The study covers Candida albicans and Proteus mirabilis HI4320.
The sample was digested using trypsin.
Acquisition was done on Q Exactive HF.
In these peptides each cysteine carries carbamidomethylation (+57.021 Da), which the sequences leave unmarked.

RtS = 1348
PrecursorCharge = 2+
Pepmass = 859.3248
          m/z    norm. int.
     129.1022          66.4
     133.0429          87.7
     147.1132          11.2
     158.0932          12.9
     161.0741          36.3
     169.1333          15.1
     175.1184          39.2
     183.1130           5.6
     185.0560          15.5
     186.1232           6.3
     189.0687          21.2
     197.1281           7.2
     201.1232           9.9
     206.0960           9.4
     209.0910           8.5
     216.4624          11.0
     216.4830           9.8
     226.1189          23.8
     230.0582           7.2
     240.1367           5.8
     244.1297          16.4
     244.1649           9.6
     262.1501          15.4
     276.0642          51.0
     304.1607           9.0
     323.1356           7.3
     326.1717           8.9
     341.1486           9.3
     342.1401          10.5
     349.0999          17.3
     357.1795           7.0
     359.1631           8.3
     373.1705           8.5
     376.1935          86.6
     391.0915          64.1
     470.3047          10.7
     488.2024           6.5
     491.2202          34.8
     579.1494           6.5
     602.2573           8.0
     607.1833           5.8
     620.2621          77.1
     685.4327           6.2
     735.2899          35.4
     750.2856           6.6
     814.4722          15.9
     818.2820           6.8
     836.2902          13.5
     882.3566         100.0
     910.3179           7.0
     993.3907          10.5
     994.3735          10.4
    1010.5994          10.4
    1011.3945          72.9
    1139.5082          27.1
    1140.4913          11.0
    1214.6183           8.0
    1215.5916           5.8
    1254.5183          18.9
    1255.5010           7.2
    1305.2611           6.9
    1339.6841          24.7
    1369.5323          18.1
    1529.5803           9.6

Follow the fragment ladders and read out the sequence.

Neutral precursor mass: 1716.635 Da, from m/z 859.3248 at charge 2+.

Start at 19.018 (water plus a proton) and follow the y series from the C-terminus:
y1 175.1184: +156.1006 = R
y2 262.1501: +87.0317 = S
y3 376.1935: +114.0434 = N
y4 491.2202: +115.0267 = D
y5 620.2621: +129.0419 = E
y6 735.2899: +115.0278 = D
y7 882.3566: +147.0667 = F
y8 1011.3945: +129.0379 = E
y10 1254.5183: +243.1238 = maybe D + K, or R + S; order not shown
y12 1529.5803: +275.0620 = maybe C(+57.02) + D; order not shown
The last y ion falls 188.06 short of MH+, which corresponds to maybe G + M, or S + T; order not shown

b ladder (N-terminus first), start = proton (1.007):
b2 189.0687: +188.0614 = maybe G + M, or S + T; order not shown
b3 349.0999: +160.0312 = C(+57.02)
b5 579.1494: +230.0495 = possibly D + D
b7 836.2902: +257.1408 = maybe E + K, or R + T; order not shown

From b 349.0999, y 1254.5183 and the neutral mass: 115.03 = D
From b 579.1494, y 1254.5183 and the neutral mass: 115.02 = D
From b 579.1494, y 1011.3945 and the neutral mass: 128.11 = K

The steps fix [188.0614]CDDKEFDEDNSR, where a mass stands for residues that they leave open.

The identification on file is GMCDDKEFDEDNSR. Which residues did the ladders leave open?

Gap 188.0614 -> GM (188.062)
The whole peptide comes to 1716.636 Da, against 1716.635 measured.

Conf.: 0.99
Fragment ions: 175.1184 y1, 262.1501 y2, 376.1935 y3, 491.2202 y4, 620.2621 y5, 735.2899 y6, 882.3566 y7, 1011.3945 y8, 1254.5183 y10, 1529.5803 y12, 189.0687 b2, 349.0999 b3, 579.1494 b5, 836.2902 b7, 158.0932 y1-NH3, 359.1631 y3-NH3, 602.2573 y5-H2O, 993.3907 y8-H2O, 994.3735 y8-NH3, 818.2820 b7-H2O, 161.0741 a2, 244.1297 internal DK, 276.0642 internal CD, 373.1705 internal DKE, 391.0915 internal CDD, 133.0429 imm(C(cam))